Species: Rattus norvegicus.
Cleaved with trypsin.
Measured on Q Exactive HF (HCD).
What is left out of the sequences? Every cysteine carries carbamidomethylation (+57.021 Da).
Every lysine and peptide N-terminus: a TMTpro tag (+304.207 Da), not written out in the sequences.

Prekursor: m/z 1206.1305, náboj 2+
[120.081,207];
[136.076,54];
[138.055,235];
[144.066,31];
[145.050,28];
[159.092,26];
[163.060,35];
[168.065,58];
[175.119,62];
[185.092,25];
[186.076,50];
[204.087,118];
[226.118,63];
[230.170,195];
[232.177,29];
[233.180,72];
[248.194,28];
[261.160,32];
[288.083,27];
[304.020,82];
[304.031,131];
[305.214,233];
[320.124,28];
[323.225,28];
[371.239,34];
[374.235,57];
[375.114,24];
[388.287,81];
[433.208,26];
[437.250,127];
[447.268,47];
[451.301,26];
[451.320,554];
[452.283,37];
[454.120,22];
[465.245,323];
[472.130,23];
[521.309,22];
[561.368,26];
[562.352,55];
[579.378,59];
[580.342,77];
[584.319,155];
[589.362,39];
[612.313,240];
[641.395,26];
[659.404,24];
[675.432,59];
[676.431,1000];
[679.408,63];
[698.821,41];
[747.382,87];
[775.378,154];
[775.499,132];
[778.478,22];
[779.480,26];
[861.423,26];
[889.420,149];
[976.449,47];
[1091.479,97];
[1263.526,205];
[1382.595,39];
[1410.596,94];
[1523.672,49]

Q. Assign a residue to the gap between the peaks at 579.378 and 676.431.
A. Gap: 97.053 | Match: proline (P) | Residue mass: 97.053

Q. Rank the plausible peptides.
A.
#1 CFYNSDGDFLIVPQK (0.99)

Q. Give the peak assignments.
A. {"imm F": 120.08, "imm Y": 136.08, "PQ internal": 226.12, "FL internal": 261.16, "DGD internal": 288.08, "whole tag": 305.21, "GDF internal": 320.12, "SDGD internal": 375.11, "GDFL internal": 433.21, "a1+": 437.25, "y1+": 451.32, "b1+": 465.25, "y2-H2O+": 561.37, "y2-NH3+": 562.35, "y2+": 579.38, "a2+": 584.32, "b2+": 612.31, "y3-NH3+": 659.40, "y3+": 676.43, "a3+": 747.38, "b3+": 775.38, "y4+": 775.50, "a4+": 861.42, "b4+": 889.42, "b5+": 976.45, "b6+": 1091.48, "b8+": 1263.53, "a9+": 1382.60, "b9+": 1410.60, "b10+": 1523.67}

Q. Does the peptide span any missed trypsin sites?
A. Missed cleavages: none.

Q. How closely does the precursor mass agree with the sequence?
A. The deviation from the calculated m/z of 1206.1317 is -1.0 ppm.

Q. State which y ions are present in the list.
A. y1, y2, y3 and y4.

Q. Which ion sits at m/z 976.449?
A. m/z 976.449: b5+, the first 5 residues (CFYNS), charge 1+.